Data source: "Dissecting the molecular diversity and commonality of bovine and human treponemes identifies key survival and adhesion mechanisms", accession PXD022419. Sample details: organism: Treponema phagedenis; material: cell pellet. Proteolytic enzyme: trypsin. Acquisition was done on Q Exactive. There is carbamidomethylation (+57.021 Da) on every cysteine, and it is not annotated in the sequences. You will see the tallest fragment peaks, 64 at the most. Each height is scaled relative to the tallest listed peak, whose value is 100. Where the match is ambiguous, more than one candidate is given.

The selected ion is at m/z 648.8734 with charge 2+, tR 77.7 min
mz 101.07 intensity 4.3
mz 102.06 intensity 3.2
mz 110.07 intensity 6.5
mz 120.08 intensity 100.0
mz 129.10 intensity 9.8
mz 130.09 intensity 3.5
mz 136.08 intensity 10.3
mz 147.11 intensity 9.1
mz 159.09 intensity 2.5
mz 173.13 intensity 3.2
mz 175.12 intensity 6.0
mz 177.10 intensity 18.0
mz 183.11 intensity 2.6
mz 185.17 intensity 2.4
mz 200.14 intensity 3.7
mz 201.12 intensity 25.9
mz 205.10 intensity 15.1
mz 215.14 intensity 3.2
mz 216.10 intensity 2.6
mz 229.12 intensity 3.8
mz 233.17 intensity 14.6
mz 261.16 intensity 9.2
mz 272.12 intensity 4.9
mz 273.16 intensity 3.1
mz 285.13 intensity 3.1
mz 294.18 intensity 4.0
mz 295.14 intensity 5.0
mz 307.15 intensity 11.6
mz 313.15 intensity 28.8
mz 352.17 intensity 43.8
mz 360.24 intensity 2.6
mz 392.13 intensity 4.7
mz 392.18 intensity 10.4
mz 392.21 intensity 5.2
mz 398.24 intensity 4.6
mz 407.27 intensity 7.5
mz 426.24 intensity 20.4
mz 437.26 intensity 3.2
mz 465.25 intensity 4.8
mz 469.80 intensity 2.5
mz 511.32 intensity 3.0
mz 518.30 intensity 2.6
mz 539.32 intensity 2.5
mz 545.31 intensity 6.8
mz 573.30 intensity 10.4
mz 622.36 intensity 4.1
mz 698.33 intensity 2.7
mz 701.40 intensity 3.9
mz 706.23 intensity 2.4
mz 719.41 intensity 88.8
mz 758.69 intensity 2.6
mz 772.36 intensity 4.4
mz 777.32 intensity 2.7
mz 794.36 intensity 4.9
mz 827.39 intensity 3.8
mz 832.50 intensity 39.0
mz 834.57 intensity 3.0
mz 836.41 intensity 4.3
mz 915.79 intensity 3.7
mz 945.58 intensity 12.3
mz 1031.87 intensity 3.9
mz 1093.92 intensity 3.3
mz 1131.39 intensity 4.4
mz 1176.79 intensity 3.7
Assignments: F immonium = 120.08; y6 = 719.41; b3 = 352.17; y7 = 832.50; int. PSQ = 313.15; int. LPSQ = 426.24; a2 = 177.10; b2 = 205.10; int. FI-28 = 233.17; y8 = 945.58; int. PSQLF = 573.30; y1-18 = 129.10; int. FI = 261.16; y1 = 147.11; y3 = 407.27; int. PSQ-18 = 295.14; b4 = 465.25; Q immonium = 101.07; y5 = 622.36; y2 = 294.18; y6-18 = 701.40; y1-17 = 130.09; a4 = 437.26; int. SQ = 216.10; y4-17 = 518.30
Call: GFFILPSQLFK, 99%
Modifications: none
Monoisotopic mass: 1295.7278 Da
Precursor error: +3.4 ppm
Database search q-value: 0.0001
Order not fixed by the main ion series: G1-F2, S7-Q8